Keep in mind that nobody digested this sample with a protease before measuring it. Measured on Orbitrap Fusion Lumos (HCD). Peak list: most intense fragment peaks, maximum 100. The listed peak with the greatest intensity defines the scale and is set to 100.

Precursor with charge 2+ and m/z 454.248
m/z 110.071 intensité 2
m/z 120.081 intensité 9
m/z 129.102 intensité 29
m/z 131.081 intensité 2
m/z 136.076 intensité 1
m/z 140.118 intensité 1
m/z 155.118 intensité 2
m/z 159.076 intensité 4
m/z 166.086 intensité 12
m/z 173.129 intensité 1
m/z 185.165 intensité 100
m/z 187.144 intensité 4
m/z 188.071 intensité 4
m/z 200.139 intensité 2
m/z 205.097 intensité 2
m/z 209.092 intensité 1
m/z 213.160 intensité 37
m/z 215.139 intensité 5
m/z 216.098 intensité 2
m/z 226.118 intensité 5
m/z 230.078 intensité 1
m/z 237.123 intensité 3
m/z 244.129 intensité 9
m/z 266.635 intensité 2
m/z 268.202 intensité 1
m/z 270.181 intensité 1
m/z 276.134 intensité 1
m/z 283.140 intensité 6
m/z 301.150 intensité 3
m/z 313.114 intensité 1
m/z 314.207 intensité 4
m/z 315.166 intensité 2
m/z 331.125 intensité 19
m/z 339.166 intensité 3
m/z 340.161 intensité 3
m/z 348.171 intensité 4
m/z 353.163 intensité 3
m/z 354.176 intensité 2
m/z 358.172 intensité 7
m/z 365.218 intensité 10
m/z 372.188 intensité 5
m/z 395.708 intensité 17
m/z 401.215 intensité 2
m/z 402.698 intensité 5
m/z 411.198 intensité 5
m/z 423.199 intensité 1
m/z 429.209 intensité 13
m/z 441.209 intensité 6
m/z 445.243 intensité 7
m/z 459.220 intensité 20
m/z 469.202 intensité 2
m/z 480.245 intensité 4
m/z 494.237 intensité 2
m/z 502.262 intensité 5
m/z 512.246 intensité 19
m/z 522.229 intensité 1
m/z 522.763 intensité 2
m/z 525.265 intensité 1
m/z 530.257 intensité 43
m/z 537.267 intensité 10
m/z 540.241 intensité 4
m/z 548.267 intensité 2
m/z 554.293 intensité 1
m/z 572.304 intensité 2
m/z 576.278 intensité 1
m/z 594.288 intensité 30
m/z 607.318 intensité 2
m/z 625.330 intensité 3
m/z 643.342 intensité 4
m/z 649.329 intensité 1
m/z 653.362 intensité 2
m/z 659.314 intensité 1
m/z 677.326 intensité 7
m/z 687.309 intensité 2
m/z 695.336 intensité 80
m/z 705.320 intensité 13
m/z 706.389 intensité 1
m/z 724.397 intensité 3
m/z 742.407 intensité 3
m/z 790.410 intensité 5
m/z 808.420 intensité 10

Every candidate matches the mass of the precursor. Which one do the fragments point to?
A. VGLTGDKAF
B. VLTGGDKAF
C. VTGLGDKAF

Option B.

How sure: very high
Marked peaks:
166.086,y1
237.123,y2
365.218,y3
480.245,y4
537.267,y5
594.288,y6
695.336,y7
348.171,y7^2+
808.420,y8
213.160,b2
314.207,b3
742.407,b8
576.278,y6-H2O
677.326,y7-H2O
339.166,y7-H2O^2+
790.410,y8-H2O
395.708,y8-H2O^2+
525.265,b6-H2O
653.362,b7-H2O
724.397,b8-H2O
185.165,a2
445.243,parent-H2O^2+
131.081,int TG-CO
159.076,int TG
187.144,int LT-CO
200.139,int KA
215.139,int LT
216.098,int TGG
230.078,int GGD
244.129,int DK
301.150,int GDK
315.166,int DKA
331.125,int TGGD
358.172,int GGDK
372.188,int GDKA
120.081,imm(F)